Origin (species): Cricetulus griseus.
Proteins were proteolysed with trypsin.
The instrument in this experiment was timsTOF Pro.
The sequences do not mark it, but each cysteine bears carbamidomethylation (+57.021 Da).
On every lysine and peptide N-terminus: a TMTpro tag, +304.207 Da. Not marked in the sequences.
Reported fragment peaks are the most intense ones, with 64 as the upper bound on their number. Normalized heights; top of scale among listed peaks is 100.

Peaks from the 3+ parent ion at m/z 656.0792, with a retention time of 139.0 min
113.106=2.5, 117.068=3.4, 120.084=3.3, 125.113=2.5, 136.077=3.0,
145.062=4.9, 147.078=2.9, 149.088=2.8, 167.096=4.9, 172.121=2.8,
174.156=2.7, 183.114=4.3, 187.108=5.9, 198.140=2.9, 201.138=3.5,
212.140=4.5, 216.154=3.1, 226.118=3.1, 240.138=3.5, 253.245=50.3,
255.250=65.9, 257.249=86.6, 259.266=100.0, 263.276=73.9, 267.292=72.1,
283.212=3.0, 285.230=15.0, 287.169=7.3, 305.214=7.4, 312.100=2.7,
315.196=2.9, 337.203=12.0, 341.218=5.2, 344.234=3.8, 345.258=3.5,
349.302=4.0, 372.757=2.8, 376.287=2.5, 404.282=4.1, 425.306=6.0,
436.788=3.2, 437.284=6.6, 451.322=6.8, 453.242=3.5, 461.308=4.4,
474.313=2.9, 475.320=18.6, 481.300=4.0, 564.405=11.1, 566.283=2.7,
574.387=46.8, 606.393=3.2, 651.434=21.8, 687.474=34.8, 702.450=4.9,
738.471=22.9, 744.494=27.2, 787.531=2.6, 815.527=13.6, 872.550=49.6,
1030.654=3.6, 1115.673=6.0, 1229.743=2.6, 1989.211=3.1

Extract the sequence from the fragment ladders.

At charge 3+, a precursor m/z of 656.0792 gives a neutral mass of 1965.216 Da.

With water plus a proton (19.018) as the starting point, the y ladder from the C-terminus reads:
y1 451.322: +432.304 = K(+304.21)
y2 564.405: +113.083 = L/I
y3 651.434: +87.029 = S
y4 738.471: +87.037 = S
How far from the last y ion to MH+? 1227.75 = a stretch of undetermined residues

b ladder, read from the N-terminal end, beginning with a proton (1.007):
b1 404.282: +403.275 = V with the terminal +304.21
b2 475.320: +71.038 = A
b3 574.387: +99.067 = V
b4 687.474: +113.087 = L/I
b5 744.494: +57.020 = G
b6 815.527: +71.033 = A
b7 872.550: +57.023 = G
b? 1115.673: +243.123 = perhaps R + S (order unknown)

b 1115.673 plus y 738.471 differs from the neutral mass plus two protons by 113.09 = L/I

Partial sequence: VAVLGAG[243.123 Da]LSSLK. L = Leu or Ile.

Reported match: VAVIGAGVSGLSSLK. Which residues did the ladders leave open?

VSG weighs 243.122, for the gap of 243.123.
Peptide mass: 1965.212 Da (calculated).

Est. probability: 99%
Labelled peaks: 305.214 cleaved tag, 341.218 internal-AVIG, 376.287 a1, 404.282 b1, 451.322 y1, 475.320 b2, 564.405 y2, 574.387 b3, 651.434 y3, 687.474 b4, 738.471 y4, 744.494 b5, 787.531 a6, 815.527 b6, 872.550 b7, 1115.673 b10